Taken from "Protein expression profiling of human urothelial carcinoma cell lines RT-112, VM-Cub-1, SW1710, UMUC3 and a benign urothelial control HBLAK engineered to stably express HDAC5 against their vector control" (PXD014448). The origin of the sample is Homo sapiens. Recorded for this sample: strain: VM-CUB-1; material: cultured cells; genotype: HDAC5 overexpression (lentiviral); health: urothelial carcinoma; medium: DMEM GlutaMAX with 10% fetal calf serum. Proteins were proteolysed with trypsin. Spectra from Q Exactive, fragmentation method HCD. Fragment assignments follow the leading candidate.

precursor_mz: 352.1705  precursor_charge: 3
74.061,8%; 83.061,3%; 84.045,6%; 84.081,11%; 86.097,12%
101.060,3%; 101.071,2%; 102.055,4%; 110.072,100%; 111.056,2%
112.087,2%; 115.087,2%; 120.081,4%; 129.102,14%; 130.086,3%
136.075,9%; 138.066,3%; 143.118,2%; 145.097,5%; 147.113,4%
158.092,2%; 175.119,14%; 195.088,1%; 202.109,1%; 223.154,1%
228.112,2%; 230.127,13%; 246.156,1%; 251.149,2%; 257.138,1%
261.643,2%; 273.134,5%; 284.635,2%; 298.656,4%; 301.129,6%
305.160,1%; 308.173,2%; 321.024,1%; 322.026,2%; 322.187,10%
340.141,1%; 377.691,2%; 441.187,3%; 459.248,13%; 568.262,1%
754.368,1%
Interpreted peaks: y1 (175.119), y2 (322.187), y3 (459.248), y3++ (230.127), y4++ (298.656), y6 (754.368), y6++ (377.691), b2 (301.129), y1-NH3 (158.092), y2-NH3 (305.160), b3-H2O (340.141), b4-H2O (441.187), a2 (273.134), Imm-T (74.061), Imm-H (110.072), Imm-R-NH3 (112.087), Imm-F (120.081), Imm-Y (136.075)
Proposed peptides: {"HYGTHHFR": "99%"}
PTMs: none; Monoisotopic mass: 1053.4893 Da; Mass error: +0.4 ppm; Share of listed intensity explained: 68%; Cleavages seen: 5 of 7; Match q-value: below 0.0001; Taxon: Homo sapiens